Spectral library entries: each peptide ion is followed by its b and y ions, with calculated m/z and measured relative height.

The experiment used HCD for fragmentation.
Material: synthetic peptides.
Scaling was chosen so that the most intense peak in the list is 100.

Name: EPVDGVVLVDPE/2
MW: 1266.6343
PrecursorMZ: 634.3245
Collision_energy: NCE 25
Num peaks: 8
148.060 11 y1
245.113 100 y2
360.140 29 y3
597.288 9 b6
696.356 14 b7
809.440 14 b8
908.509 18 b9
1023.536 29 b10

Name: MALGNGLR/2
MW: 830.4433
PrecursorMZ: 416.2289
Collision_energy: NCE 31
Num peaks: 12
175.119 13 y1
203.085 36 b2
288.203 2 y2
315.190 2 y6 2+
316.169 3 b3
345.224 6 y3
350.709 1 y7 2+
373.190 1 b4
459.267 12 y4
516.289 87 y5
629.373 100 y6
700.410 63 y7

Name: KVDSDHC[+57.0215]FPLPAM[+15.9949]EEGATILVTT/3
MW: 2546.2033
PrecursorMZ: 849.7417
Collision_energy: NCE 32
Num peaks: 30
120.066 26 y1
221.113 100 y2
228.171 2 b2
320.182 5 y3
343.198 8 b3
421.677 7 b7 2+
430.230 1 b4
433.266 1 y4
495.211 17 b8 2+
543.737 15 b9 2+
545.257 5 b5
600.279 34 b10 2+
648.806 4 b11 2+
682.315 7 b6
684.324 11 b12 2+
757.842 11 b13 2+
822.363 10 b14 2+
842.346 9 b7
886.885 14 b15 2+
915.395 13 b16 2+
950.914 19 b17 2+
989.415 22 b8
1001.438 32 b18 2+
1057.980 19 b19 2+
1059.498 4 y19 2+
1086.467 2 b9
1114.522 12 b20 2+
1164.056 4 b21 2+
1199.551 28 b10
1367.641 2 b12

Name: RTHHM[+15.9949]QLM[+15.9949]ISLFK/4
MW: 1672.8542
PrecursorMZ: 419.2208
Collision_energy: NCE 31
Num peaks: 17
147.113 38 y1
258.156 2 b2
266.641 8 b4 2+
269.794 10 b6 3+
294.181 45 y2
307.489 5 b7 3+
340.158 18 b5 2+
356.501 2 b8 3+
395.215 18 b3
404.188 100 b6 2+
407.265 16 y3
460.730 50 b7 2+
494.297 40 y4
532.274 9 b4
534.247 24 b8 2+
607.381 17 y5
679.309 5 b5

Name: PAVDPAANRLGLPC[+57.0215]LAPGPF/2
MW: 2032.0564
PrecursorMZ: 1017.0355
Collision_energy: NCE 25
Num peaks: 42
169.097 7 b2
263.139 36 y2
268.166 4 b3
320.160 11 y3
383.193 20 b4
417.213 100 y4
480.245 1 b5
488.250 13 y5
551.282 1 b6
588.330 1 b12 2+
601.334 1 y6
622.320 2 b7
636.857 1 b13 2+
716.872 3 b14 2+
736.362 1 b8
761.365 1 y7
773.414 4 b15 2+
808.932 11 b16 2+
825.943 2 y16 2+
857.459 2 b17 2+
858.418 14 y8
885.970 3 b18 2+
892.464 2 b9
934.496 1 b19 2+
971.502 1 y9
1005.548 3 b10
1028.523 1 y10
1062.569 2 b11
1141.607 1 y11
1175.653 19 b12
1272.706 1 b13
1297.708 1 y12
1411.751 2 y13
1432.737 1 b14
1482.789 1 y14
1545.821 5 b15
1553.826 1 y15
1616.858 37 b16
1650.878 7 y16
1765.905 1 y17
1770.932 1 b18
1864.974 1 y18

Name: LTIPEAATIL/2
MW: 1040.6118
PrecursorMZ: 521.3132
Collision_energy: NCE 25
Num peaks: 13
132.102 100 y1
215.139 30 b2
245.186 49 y2
328.223 4 b3
346.234 5 y3
417.271 3 y4
554.318 3 b5
625.356 11 b6
696.393 26 b7
714.403 31 y7
797.440 36 b8
827.487 6 y8
910.524 7 b9

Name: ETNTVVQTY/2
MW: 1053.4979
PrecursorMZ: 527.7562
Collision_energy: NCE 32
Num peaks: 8
182.081 100 y1
231.098 7 b2
283.129 53 y2
345.140 4 b3
446.188 15 b4
545.257 17 b5
644.325 6 b6
873.431 3 b8

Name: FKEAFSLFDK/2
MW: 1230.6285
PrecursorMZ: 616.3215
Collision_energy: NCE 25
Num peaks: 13
147.113 27 y1
262.140 10 y2
276.171 52 b2
405.213 18 b3
409.208 8 y3
476.250 14 b4
542.787 39 y9 2+
609.324 12 y5
623.319 8 b5
756.393 23 y6
827.430 43 y7
956.472 100 y8
1085.530 7 b9

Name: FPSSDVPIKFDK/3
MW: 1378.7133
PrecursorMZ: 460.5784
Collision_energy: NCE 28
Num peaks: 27
147.113 17 y1
245.128 18 b2
262.140 6 y2
269.155 2 y4 2+
325.697 1 y5 2+
332.160 2 b3
374.224 47 y6 2+
409.208 20 y3
419.193 1 b4
423.758 38 y7 2+
481.271 4 y8 2+
524.787 23 y9 2+
534.219 25 b5
537.303 23 y4
559.798 6 b10 2+
568.303 96 y10 2+
616.830 100 y11 2+
633.288 11 b6
650.387 11 y5
747.440 81 y6
843.425 1 b8
846.508 9 y7
961.535 6 y8
971.520 1 b9
1048.567 7 y9
1118.588 1 b10
1135.599 8 y10

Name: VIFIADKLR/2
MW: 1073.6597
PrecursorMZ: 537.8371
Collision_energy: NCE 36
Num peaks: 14
175.119 11 y1
213.160 33 b2
288.203 3 y2
301.685 3 y5 2+
358.227 7 y6 2+
360.228 10 b3
416.298 31 y3
431.761 13 y7 2+
488.303 3 y8 2+
531.325 11 y4
602.362 66 y5
715.446 41 y6
862.515 100 y7
975.599 5 y8

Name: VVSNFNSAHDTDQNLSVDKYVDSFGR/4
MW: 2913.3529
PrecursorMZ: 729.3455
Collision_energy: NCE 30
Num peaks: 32
175.119 5 y1
199.144 62 b2
232.140 2 y2
286.176 6 b3
379.209 3 y3
466.241 41 y4
486.251 13 y8 2+
543.764 8 y9 2+
581.268 23 y5
593.299 6 y10 2+
636.815 14 y11 2+
680.336 25 y6
693.357 7 y12 2+
699.328 3 y18 3+
752.017 2 y20 3+
790.031 11 y21 3+
814.407 7 y14 2+
839.054 13 y22 3+
843.400 53 y7
895.081 10 b24 3+
906.079 100 y24 3+
922.445 10 y16 2+
939.102 13 y25 3+
971.495 14 y8
979.958 15 y17 2+
1048.488 20 y18 2+
1084.006 8 y19 2+
1086.521 27 y9
1127.522 12 y20 2+
1184.544 8 y21 2+
1272.622 21 y11
1385.706 3 y12